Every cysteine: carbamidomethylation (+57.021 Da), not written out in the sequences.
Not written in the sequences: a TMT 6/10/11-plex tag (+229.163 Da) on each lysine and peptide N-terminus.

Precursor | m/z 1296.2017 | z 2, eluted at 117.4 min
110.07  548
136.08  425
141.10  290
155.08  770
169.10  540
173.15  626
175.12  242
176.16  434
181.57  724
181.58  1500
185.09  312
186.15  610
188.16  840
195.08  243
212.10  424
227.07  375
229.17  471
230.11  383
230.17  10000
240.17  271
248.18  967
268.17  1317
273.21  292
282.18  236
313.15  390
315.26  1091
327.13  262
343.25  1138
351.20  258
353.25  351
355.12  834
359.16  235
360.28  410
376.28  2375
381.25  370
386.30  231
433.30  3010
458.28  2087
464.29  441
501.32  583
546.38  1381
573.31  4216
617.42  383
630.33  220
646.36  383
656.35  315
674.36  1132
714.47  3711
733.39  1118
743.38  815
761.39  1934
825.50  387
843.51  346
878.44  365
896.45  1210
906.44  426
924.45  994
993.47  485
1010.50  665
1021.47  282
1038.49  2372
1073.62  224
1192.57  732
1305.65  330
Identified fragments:
376.28,y1 +K
433.30,y2 +G
546.38,y3 +I
617.42,y4 +A
714.47,y5 +P
843.51,y6 +E
343.25,b1 +L
458.28,b2 +D
573.31,b3 +D
674.36,b4 +T
761.39,b5 +S
924.45,b6 +Y
1038.49,b7 +N
1192.57,b9 +PG
1305.65,b10 +L
825.50,y6-H2O
656.35,b4-H2O
743.38,b5-H2O
906.44,b6-H2O
1021.47,b7-NH3
315.26,a1
646.36,a4
733.39,a5
896.45,a6
1010.50,a7
141.10,internal PA-CO
155.08,internal PG
169.10,internal PA
212.10,internal NP
230.11,internal TQ
268.17,internal PGL
282.18,internal PAI
359.16,internal TQE
381.25,internal PGLL
136.08,immonium Y
230.17,whole tag
Peptide matches:
1. LDDTSYNPGLLTTQEPAIGK	very strong, 99%
Mods: only the fixed ones | Cleavages seen: 15 of 19 | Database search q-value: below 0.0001 | Protein: Junctional cadherin 5-associated protein (Jcad, Q5DTX6) | Residues: 451-470 | Measured neutral mass: 2590.389 Da

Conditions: Sample origin: Mus musculus. Sample details: strain: C57BL/6J background; material: hippocampus; time: postnatal day 20; extract: total proteome (phospho-enrichment flow-through), high-pH reversed-phase fraction; tmt mix: 5 control and 5 Ndr1/2 double knockout hippocampi; fraction: high-pH fraction 4. Enzyme used for proteolysis: trypsin. Instrument = Orbitrap Eclipse; fragmentation = HCD.